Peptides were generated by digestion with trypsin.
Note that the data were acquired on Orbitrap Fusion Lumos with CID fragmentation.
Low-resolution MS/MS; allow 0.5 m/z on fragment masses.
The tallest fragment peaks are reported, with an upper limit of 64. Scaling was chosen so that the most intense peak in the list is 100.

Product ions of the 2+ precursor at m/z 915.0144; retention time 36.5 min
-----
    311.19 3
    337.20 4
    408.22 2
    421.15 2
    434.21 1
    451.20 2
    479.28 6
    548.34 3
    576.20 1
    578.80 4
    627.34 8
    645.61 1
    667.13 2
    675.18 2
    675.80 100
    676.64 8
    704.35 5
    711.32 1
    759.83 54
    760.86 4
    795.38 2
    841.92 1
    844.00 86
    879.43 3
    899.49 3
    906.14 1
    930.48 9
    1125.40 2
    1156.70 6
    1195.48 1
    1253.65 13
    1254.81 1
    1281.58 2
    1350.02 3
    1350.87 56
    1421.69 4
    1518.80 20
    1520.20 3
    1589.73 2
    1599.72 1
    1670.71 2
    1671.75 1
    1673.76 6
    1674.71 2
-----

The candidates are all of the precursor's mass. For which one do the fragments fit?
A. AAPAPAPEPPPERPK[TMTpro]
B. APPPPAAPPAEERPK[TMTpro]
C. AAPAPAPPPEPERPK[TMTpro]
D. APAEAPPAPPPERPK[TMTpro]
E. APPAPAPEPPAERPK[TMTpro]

Selected: C, AAPAPAPPPEPERPK[TMTpro]. Matched b and y ion counts: 23 for A, 6 for B, 25 for C, 11 for D and 8 for E.

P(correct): 99%
Fragment ions: 311.19 is b_4; 408.22 is b_5; 479.28 is b_6; 548.34 is y_2; 578.80 is y_7^2+; 627.34 is y_8^2+; 675.80 is y_9^2+; 704.35 is y_3; 759.83 is y_11^2+; 844.00 is y_13^2+; 879.43 is y_14^2+; 899.49 is b_10; 930.48 is y_5; 1156.70 is y_7; 1253.65 is y_8; 1254.81 is y_8 isotope; 1281.58 is b_13; 1350.87 is y_9; 1421.69 is y_10; 1518.80 is y_11